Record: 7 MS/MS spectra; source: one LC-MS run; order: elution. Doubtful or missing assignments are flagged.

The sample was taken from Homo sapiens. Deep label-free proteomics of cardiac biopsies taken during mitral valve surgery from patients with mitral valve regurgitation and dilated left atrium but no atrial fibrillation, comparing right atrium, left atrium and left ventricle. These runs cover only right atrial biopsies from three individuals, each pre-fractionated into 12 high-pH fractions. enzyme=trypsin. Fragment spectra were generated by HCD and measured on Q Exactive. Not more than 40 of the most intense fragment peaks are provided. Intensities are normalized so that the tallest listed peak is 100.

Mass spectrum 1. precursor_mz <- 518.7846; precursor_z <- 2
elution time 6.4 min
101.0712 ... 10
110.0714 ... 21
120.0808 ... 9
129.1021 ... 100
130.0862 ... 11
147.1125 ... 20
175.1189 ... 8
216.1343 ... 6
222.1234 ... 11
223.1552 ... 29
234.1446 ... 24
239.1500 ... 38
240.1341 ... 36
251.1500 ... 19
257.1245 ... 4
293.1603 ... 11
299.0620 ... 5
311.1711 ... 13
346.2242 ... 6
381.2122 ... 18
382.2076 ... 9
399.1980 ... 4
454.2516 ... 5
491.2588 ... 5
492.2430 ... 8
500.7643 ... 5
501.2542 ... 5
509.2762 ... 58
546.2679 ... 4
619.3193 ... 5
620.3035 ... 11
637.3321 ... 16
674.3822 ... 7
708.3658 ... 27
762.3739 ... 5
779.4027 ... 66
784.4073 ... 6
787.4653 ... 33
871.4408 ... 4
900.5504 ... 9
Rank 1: QKAAQQFSK via the M+1 peak
ID confidence: 0.99
Peak identities: 147.11 (y1+), 234.14 (y2+), 381.21 (y3+), 509.28 (y4+), 637.33 (y5+), 708.37 (y6+), 779.40 (y7+), 454.25 (y8++), 129.10 (y1-H2O+), 130.09 (y1-NH3+), 216.13 (y2-H2O+), 491.26 (y4-H2O+), 492.24 (y4-NH3+), 619.32 (y5-H2O+), 620.30 (y5-NH3+), 762.37 (y7-NH3+), 239.15 (b2-H2O+), 240.13 (b2-NH3+), 311.17 (b3-NH3+), 382.21 (b4-NH3+), 784.41 (b7-H2O+), 871.44 (b8-H2O+), 101.07 (a1+), 257.12 (int. QQ), 399.20 (int. AAQQ), 120.08 (immonium F)

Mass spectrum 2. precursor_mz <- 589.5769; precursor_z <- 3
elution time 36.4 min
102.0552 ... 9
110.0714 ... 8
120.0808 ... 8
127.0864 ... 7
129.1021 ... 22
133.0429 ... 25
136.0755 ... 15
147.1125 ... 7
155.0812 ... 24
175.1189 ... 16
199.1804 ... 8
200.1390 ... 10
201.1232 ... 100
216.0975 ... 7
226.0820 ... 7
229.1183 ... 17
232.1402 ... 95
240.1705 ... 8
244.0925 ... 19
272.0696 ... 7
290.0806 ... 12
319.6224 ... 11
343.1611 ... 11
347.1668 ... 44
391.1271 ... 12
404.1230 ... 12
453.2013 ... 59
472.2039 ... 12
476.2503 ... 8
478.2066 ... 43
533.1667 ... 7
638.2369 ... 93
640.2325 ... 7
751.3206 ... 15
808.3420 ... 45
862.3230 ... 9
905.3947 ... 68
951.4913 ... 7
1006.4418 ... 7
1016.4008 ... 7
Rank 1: DINEC(+57.02)ETPGIC(+57.02)MN(+0.98)GR
ID confidence: 0.99
Peak identities: 175.12 (y1+), 232.14 (y2+), 347.17 (y3+), 478.21 (y4+), 638.24 (y5+), 319.62 (y5++), 751.32 (y6+), 808.34 (y7+), 905.39 (y8+), 453.20 (y8++), 1006.44 (y9+), 229.12 (b2+), 343.16 (b3+), 472.20 (b4+), 862.32 (b7+), 1016.40 (b9+), 201.12 (a2+), 127.09 (int. PG-CO), 155.08 (int. PG), 216.10 (int. NE-CO), 226.08 (int. NE-H2O), 244.09 (int. NE), 272.07 (int. EC(+57.02)-H2O), 290.08 (int. EC(+57.02)), 391.13 (int. C(+57.02)ET), 404.12 (int. NEC(+57.02)), 533.17 (int. NEC(+57.02)E), 102.06 (immonium E), 133.04 (immonium C(cam))

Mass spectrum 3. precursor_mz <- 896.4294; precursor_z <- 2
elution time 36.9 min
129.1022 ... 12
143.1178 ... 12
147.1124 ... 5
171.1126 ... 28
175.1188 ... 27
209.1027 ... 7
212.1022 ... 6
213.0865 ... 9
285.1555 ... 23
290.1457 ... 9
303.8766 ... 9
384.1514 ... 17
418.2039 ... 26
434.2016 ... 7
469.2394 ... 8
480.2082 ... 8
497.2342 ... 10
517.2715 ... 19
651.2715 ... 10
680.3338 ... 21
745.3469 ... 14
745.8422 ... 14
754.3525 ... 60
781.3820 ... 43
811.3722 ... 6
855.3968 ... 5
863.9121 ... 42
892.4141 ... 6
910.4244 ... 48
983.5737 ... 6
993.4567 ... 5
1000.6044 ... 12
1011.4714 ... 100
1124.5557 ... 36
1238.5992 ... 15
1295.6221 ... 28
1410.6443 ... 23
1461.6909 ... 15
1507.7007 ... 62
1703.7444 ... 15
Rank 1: VANPS(+27.99)GNLTETYVQDR
ID confidence: 0.90
Peak identities: 175.12 (y1+), 290.15 (y2+), 418.20 (y3+), 517.27 (y4+), 680.33 (y5+), 910.42 (y7+), 1124.56 (y9+), 1238.60 (y10+), 1295.62 (y11+), 1410.64 (y12+), 1507.70 (y13+), 754.35 (y13++), 811.37 (y14++), 171.11 (b2+), 285.16 (b3+), 497.23 (b5+), 781.38 (b8+), 1011.47 (b10+), 892.41 (y7-H2O+), 745.35 (y13-H2O++), 745.84 (y13-NH3++), 480.21 (b5-NH3+), 651.27 (b7-NH3+), 993.46 (b10-H2O+), 143.12 (a2+), 469.24 (a5+), 212.10 (int. NP), 213.09 (int. PS(+27.99)), 384.15 (int. NPS(+27.99)G)

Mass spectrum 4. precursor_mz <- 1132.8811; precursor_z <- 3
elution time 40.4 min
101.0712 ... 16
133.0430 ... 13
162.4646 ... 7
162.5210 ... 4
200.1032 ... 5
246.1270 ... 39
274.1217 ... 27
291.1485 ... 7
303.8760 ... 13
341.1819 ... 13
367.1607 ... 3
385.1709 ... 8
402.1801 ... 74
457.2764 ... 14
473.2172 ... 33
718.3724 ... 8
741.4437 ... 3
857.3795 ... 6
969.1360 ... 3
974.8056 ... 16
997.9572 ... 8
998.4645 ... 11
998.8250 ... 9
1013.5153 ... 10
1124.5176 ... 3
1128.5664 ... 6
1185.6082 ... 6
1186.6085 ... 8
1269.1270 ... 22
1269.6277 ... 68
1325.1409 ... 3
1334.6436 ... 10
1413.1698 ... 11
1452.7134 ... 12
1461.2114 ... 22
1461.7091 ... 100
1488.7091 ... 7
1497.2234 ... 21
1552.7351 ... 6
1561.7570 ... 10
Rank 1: C(+57.02)LQAPGTEPGEQTPEGARELSPLQ(+0.98)ESSSPGGVK via the M+2 peak
ID confidence: 0.40
Other contenders: C(+57.02)LQAPGTEPGEQTPEGARELSPLQESSSPGGVK via the M+3 peak (confidence 0.30); C(+57.02)LQAPGTEPGEQ(+0.98)TPEGARELSPLQESSSPGGVK via the M+2 peak (confidence 0.15)
Peak identities under the best match: 457.28 (y5+), 718.37 (y8+), 1186.61 (y12+), 1013.52 (y20++), 1269.63 (y25++), 1413.17 (y28++), 1461.71 (y29++), 1497.22 (y30++), 274.12 (b2+), 402.18 (b3+), 473.22 (b4+), 857.38 (b8+), 1325.14 (y26-H2O++), 1452.71 (y29-H2O++), 1488.71 (y30-NH3++), 1552.74 (y31-NH3++), 133.04 (a1+), 246.13 (a2+), 200.10 (int. QA), 385.17 (int. PGTE), 101.07 (immonium Q)

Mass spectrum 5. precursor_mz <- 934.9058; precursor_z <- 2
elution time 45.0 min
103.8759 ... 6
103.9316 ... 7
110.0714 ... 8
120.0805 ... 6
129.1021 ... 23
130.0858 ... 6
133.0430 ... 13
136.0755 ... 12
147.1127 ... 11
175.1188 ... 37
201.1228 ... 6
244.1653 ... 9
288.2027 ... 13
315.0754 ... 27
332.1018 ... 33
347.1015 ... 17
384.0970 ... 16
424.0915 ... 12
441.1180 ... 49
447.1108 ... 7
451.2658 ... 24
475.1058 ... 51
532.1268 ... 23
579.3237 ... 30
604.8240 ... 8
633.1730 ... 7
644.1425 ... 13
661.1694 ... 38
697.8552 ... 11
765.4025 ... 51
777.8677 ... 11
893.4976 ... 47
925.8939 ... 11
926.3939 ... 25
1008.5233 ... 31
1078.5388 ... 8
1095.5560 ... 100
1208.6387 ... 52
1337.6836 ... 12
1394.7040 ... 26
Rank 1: C(+39.99)GNC(+57.02)GEISDKWQYIR
ID confidence: 0.70
Peak identities: 175.12 (y1+), 288.20 (y2+), 451.27 (y3+), 579.32 (y4+), 765.40 (y5+), 893.50 (y6+), 1008.52 (y7+), 1095.56 (y8+), 1208.64 (y9+), 604.82 (y9++), 1337.68 (y10+), 1394.70 (y11+), 697.86 (y11++), 777.87 (y12++), 315.08 (b3+), 475.11 (b4+), 532.13 (b5+), 661.17 (b6+), 1078.54 (y8-NH3+), 644.14 (b6-NH3+), 447.11 (a4+), 633.17 (a6+), 925.89 (p-H2O++), 926.39 (p-NH3++), 201.12 (int. IS), 332.10 (int. GNC(+57.02)), 347.10 (int. C(+57.02)GE), 133.04 (immonium C(cam)), 136.08 (immonium Y)

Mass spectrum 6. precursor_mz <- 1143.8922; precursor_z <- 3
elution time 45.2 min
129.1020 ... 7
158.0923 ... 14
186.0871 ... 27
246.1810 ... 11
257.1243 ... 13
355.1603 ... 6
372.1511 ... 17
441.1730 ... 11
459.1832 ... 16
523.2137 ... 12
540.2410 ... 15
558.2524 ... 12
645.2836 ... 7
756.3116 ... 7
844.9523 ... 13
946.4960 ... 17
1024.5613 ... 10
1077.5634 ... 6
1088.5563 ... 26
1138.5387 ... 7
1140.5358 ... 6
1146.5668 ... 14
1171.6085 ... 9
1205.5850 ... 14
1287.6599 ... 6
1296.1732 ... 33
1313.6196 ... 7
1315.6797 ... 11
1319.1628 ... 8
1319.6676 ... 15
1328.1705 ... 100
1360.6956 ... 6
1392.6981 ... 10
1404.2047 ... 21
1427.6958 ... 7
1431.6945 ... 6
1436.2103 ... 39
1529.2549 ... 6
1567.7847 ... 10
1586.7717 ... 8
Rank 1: NAADSVSEPSESTGPIIVKDDVEPPRVMM(+15.99)DVK via the M+1 peak
ID confidence: 0.45
Other contenders: NAADSVSEPSESTGPIIVKDDVEPPRVM(+15.99)MDVK via the M+1 peak (confidence 0.40)
Peak identities under the best match: 246.18 (y2+), 1088.56 (y9+), 1431.69 (y12+), 1077.56 (y19++), 1171.61 (y21++), 1328.17 (y24++), 1392.70 (y25++), 1436.21 (y26++), 1529.25 (y28++), 1586.77 (y29++), 186.09 (b2+), 257.12 (b3+), 372.15 (b4+), 459.18 (b5+), 558.25 (b6+), 645.28 (b7+), 129.10 (y1-H2O+), 1024.56 (y9-CH4SO+), 1296.17 (y24-CH4SO++), 1319.16 (y24-H2O++), 1319.67 (y24-NH3++), 1360.70 (y25-CH4SO++), 1404.20 (y26-CH4SO++), 1427.70 (y26-NH3++), 441.17 (b5-H2O+), 540.24 (b6-H2O+), 756.31 (b8-H2O+), 158.09 (a2+)

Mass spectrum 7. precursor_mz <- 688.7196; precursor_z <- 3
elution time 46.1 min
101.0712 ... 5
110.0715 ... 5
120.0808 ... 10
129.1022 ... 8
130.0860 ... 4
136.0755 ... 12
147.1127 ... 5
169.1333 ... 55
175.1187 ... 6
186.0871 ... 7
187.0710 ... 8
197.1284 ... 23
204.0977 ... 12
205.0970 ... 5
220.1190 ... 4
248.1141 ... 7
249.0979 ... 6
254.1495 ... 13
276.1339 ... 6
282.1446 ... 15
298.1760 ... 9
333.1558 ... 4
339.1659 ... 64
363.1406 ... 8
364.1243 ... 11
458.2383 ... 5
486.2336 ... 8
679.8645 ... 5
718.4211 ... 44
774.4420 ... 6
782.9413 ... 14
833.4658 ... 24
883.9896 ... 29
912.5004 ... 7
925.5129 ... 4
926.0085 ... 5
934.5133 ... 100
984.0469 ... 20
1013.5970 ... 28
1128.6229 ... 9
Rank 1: PVTTTEPVTVQEILQRPR
ID confidence: 0.90
Peak identities: 175.12 (y1+), 718.42 (y12++), 782.94 (y13++), 833.47 (y14++), 883.99 (y15++), 934.51 (y16++), 984.05 (y17++), 197.13 (b2+), 298.18 (b3+), 925.51 (y16-H2O++), 926.01 (y16-NH3++), 169.13 (a2+), 101.07 (immonium Q)